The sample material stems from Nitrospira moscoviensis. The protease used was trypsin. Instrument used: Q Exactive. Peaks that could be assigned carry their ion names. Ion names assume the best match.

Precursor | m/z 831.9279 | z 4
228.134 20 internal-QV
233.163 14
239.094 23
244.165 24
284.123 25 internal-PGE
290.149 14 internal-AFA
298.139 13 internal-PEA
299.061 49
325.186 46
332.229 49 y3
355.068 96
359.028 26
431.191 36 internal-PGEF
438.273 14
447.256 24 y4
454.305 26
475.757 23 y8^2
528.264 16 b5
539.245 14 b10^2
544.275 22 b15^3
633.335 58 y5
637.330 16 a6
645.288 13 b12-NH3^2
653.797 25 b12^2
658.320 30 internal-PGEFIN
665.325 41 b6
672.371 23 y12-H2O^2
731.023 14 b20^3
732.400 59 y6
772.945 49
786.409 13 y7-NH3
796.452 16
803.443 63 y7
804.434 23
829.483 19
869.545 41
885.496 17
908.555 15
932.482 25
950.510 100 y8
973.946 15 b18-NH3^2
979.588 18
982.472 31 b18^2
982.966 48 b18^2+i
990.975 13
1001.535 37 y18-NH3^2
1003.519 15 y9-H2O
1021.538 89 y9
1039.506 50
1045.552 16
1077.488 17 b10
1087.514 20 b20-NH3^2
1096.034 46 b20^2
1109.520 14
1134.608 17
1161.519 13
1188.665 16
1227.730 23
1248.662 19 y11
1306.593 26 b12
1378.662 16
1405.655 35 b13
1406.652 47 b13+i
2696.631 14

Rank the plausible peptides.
{"PLTTDHPEADTQVKPGEFINIAFAVWDGKK": "99%"}

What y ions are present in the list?
y3, y4, y5, y6, y7, y8, y9 and y11.

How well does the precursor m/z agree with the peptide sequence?
The deviation from the calculated m/z of 831.9279 is 0.0 ppm.